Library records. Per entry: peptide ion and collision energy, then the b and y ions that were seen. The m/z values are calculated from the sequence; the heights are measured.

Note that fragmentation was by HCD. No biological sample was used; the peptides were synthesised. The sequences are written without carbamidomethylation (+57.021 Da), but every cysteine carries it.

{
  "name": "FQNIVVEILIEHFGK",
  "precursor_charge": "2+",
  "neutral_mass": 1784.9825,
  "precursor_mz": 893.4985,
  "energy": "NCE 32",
  "ions": [[147.113, 11, "y1"], [204.134, 7, "y2"], [276.134, 100, "b2"], [351.203, 12, "y3"], [390.177, 99, "b3"], [488.262, 47, "y4"], [503.261, 47, "b4"], [617.304, 38, "y5"], [730.388, 33, "y6"], [843.472, 37, "y7"], [956.556, 30, "y8"], [1085.599, 61, "y9"], [1184.667, 87, "y10"], [1283.736, 81, "y11"], [1396.820, 13, "y12"], [1510.863, 14, "y13"]]
}

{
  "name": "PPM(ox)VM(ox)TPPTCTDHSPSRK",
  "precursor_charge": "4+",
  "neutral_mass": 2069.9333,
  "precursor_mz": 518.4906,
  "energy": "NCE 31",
  "ions": [[147.113, 1, "y1"], [195.113, 1, "b2"], [287.669, 2, "y5++"], [342.148, 4, "b3"], [356.198, 6, "y6++"], [413.712, 1, "y7++"], [441.217, 29, "b4"], [461.554, 24, "y12+++"], [487.299, 18, "y4"], [544.249, 14, "y14+++"], [544.251, 14, "y9++"], [574.331, 12, "y5"], [588.252, 21, "b5"], [594.775, 23, "y10++"], [643.301, 100, "y11++"], [689.300, 25, "b6"], [691.828, 56, "y12++"], [711.390, 15, "y6"], [742.352, 5, "y13++"], [826.417, 3, "y7"], [927.464, 3, "y8"], [1087.495, 1, "y9"], [1188.543, 1, "y10"]]
}

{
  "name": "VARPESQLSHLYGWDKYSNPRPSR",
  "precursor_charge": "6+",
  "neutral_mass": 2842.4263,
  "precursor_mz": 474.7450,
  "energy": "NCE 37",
  "ions": [[171.113, 4, "b2"], [175.119, 17, "y1"], [277.158, 4, "b5++"], [306.682, 11, "y5++"], [326.170, 6, "y8+++"], [327.214, 4, "b3"], [359.204, 24, "y3"], [363.704, 6, "y6++"], [368.868, 2, "y9+++"], [369.196, 3, "b10+++"], [407.220, 41, "y7++"], [469.237, 4, "y11+++"], [480.253, 5, "b13+++"], [488.244, 6, "y12+++"], [488.752, 100, "y8++"], [542.279, 4, "b14+++"], [542.599, 6, "y13+++"], [552.799, 61, "y9++"], [553.291, 39, "b10++"], [553.309, 39, "b5"], [580.294, 7, "y14+++"], [580.622, 2, "b15+++"], [610.313, 33, "y10++"], [612.358, 5, "y5"], [625.980, 4, "y15+++"], [640.341, 2, "b6"], [703.352, 7, "y11++"], [731.863, 25, "y12++"], [768.400, 3, "b7"], [813.395, 29, "y13++"], [861.435, 4, "b22+++"], [869.937, 12, "y14++"], [870.429, 20, "b15++"], [968.516, 2, "b9"], [976.496, 2, "y8"]]
}